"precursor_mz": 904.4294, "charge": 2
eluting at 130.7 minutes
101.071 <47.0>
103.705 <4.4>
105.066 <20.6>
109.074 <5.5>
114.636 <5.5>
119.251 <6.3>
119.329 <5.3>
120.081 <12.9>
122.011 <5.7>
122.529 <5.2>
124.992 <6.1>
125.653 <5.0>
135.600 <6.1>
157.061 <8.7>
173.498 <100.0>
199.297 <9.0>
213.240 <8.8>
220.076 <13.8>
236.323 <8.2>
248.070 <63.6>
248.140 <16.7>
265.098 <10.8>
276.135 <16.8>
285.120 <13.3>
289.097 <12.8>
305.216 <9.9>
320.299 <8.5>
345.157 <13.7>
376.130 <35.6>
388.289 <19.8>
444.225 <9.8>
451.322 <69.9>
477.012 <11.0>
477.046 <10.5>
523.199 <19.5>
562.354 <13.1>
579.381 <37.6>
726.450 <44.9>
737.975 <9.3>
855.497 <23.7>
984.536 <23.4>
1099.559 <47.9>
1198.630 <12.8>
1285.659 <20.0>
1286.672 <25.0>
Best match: SC(+57.02)QFSVDEEFQK(+304.21), secure
Mods: carbamidomethylation on C2 and a TMTpro tag on K12 | Matched intensity: 64% | Backbone bonds with an ion: 10 of 11 | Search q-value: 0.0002 | Protein: General transcription factor IIE subunit 2 (Gtf2e2, Q9D902) | Location: 208-219 | Precursor neutral mass: 1806.844 Da
Fragment ions: 101.071 -> immonium Q, 120.081 -> immonium F, 220.076 -> a2, 248.070 -> b2, 248.140 -> int. QF-CO, 276.135 -> int. QF, 289.097 -> int. C(+57.02)Q, 305.216 -> cleaved tag, 376.130 -> b3, 451.322 -> y1, 523.199 -> b4, 562.354 -> y2-NH3, 579.381 -> y2, 726.450 -> y3, 855.497 -> y4, 984.536 -> y5, 1099.559 -> y6, 1198.630 -> y7, 1285.659 -> y8, 1286.672 -> y8 13C

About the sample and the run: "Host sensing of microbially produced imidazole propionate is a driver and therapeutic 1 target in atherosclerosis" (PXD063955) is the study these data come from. organism=Mus musculus. The proteins underwent trypsin digestion. Note that the data were acquired on Orbitrap Fusion with HCD fragmentation.